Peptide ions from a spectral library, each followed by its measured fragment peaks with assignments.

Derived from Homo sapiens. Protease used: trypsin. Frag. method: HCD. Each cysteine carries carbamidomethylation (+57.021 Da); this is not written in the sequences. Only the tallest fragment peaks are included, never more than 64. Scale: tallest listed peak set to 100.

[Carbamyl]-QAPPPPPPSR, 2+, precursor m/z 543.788
186.085 3
195.112 11 (internal PP)
198.087 8
200.100 3
216.134 4
226.082 8 (b2-NH3)
243.108 37 (b2)
244.127 3
277.158 8 (y5^2)
325.684 37 (y6^2)
340.159 3 (b3)
374.210 54 (y7^2)
422.736 100 (y8^2)
439.543 3
448.257 10
456.259 6 (y4)
498.794 11
511.779 5
512.253 4
512.590 3
515.325 4
517.044 4
520.547 3
521.295 3
522.267 4
522.587 4
532.301 4
534.971 5
535.303 10
535.612 8
537.300 4
537.634 6
537.967 4
553.308 15 (y5)
557.359 4
610.293 3
615.345 8
631.083 3
633.833 3
637.351 10
637.602 8
638.335 5
638.584 5
641.336 3
641.587 6
641.836 6
642.870 3
645.833 7
646.085 11
646.335 9
650.362 48 (y6)
658.811 19
692.891 12
716.882 5
722.392 4
736.391 12
747.413 56 (y7)
756.432 3
756.920 12
764.427 3
802.404 4
844.466 39 (y8)
915.502 13 (y9)
996.581 13
ID confidence: almost certain, 99%

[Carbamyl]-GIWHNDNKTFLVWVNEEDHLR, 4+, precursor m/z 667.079
185.128 7
185.164 11
187.086 20
187.144 10
214.118 21 (b2)
221.128 17
233.164 15
244.166 20
249.123 9
258.160 28
261.160 19
285.155 8
286.154 34
288.203 17 (y2)
319.112 7
324.144 7
355.070 7
359.028 25
362.206 9 (internal TFL)
400.197 7 (b3)
425.261 65 (y3)
427.205 32
429.087 7
524.246 8
537.255 8 (b4)
540.288 53 (y4)
597.313 7
599.286 8 (y9^2)
614.309 8
641.336 57
660.384 27
669.335 32 (y5)
676.826 8 (b11-NH3^2)
678.836 27
679.342 32
710.325 8
712.373 75
721.376 9
728.370 20
738.399 8
766.325 15 (b6)
780.362 20 (y6-H2O)
781.369 32
783.363 7
792.893 38
798.371 32 (y6)
825.455 44
828.408 65
847.454 20
857.379 7
875.450 65
880.361 17 (b7)
884.963 9
895.389 7 (y7-NH3)
896.500 50
912.417 100 (y7)
920.977 8
994.456 8 (y8-NH3)
1003.483 8
1011.481 46 (y8)
1180.565 7
1197.578 31
1296.633 7 (y10)
2296.502 8
ID confidence: almost certain, 99%

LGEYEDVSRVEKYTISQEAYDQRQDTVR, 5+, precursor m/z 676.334
129.103 5
136.076 16 (imm. Y)
143.118 13 (a2)
171.113 42 (b2)
175.119 7 (y1)
187.072 8
247.108 4
265.119 8
272.162 3 (a3)
283.145 4
293.114 7
300.156 19 (b3)
350.135 6 (internal GEY)
375.236 18 (y3)
442.740 7 (y7-H2O^2)
443.234 6 (y7-NH3^2)
451.745 94 (y7^2)
463.218 4 (b4)
506.299 4 (internal KYTI)
509.260 4 (y8^2)
590.790 15 (y9^2)
626.309 23 (y10^2)
668.592 5
668.844 7
672.733 4 (precursor-H2O^5)
672.935 7 (precursor-H2O^5 M+1)
673.131 8 (precursor-H2O^5 M+2)
673.332 6 (precursor-H2O^5 M+3)
673.532 5
690.830 21 (y11^2)
697.349 4
697.599 5
728.348 5
729.608 7
729.861 15
730.110 9
746.353 5 (y12-NH3^2)
754.861 9 (y12^2)
766.372 4
770.380 28
770.628 40
770.877 35
798.150 11
798.380 51 (y13^2)
798.634 15
802.643 25
802.889 41
803.137 35
812.396 4
812.640 10
812.890 9
816.898 64
817.145 100
817.393 89
835.905 4
854.918 12 (y14^2)
905.441 13 (y15^2)
929.467 5 (y23^3)
972.483 6 (y24^3)
986.973 9 (y16^2)
1089.009 4
1089.501 6
1164.525 5
1182.043 5
ID confidence: almost certain, 99%